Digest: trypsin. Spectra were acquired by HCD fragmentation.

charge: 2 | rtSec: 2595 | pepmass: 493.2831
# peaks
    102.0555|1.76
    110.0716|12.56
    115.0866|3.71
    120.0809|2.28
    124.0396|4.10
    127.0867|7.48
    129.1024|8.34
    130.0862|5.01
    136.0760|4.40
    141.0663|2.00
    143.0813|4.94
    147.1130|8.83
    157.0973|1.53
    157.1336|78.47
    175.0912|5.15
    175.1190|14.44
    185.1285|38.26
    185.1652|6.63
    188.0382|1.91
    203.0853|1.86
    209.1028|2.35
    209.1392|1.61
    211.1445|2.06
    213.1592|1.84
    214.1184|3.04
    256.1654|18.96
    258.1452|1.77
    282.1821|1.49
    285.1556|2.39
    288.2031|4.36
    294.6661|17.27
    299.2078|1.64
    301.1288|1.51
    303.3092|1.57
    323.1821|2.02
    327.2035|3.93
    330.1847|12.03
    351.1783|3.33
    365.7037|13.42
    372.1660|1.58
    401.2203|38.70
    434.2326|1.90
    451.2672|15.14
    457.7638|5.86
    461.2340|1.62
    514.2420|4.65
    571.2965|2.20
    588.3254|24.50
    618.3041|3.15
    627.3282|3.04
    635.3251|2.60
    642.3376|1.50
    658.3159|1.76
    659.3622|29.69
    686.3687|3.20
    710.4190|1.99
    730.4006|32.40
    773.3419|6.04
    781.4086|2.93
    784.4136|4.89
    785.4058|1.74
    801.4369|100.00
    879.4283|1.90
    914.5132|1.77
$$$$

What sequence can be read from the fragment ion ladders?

The neutral mass calculated from the precursor m/z 493.2831 and charge 2+ is 984.552 Da.

The y ions, taken from the C-terminus, build up from water plus a proton (19.018):
y1 175.1190: +156.1012 = R
y2 288.2031: +113.0841 = L/I
y3 451.2672: +163.0641 = Y
y4 588.3254: +137.0582 = H
y5 659.3622: +71.0368 = A
y6 730.4006: +71.0384 = A
y7 801.4369: +71.0363 = A
y8 914.5132: +113.0763 = L/I
Spacing between the final y ion and MH+: 71.05 = A

b series, reading in from the N-terminus, initial value a proton (1.007):
b2 185.1285: +184.1212 = tentatively A + L/I, order unknown
b3 256.1654: +71.0369 = A
b4 327.2035: +71.0381 = A

The peptide matched here is AIAAAHYIR; its mass is calculated as 984.550 Da. The steps do not tell L from I, so the letters chosen there are not shown by the ladders.

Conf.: very high, 99%
Fragment ions:
imm(H): 110.0716
int. AA-28: 115.0866
imm(Y): 136.0760
int. AA: 143.0813
a(2): 157.1336
y(1): 175.1190
b(2): 185.1285
int. AH: 209.1028
int. AAA: 214.1184
b(3): 256.1654
y(2): 288.2031
y(4)^2: 294.6661
a(4): 299.2078
int. HY: 301.1288
b(4): 327.2035
y(5)^2: 330.1847
int. AAAH: 351.1783
y(6)^2: 365.7037
int. AHY: 372.1660
y(7)^2: 401.2203
y(3): 451.2672
y(8)^2: 457.7638
y(4)-17: 571.2965
y(4): 588.3254
y(5)-17: 642.3376
y(5): 659.3622
y(6): 730.4006
y(7)-17: 784.4136
y(7): 801.4369
y(8): 914.5132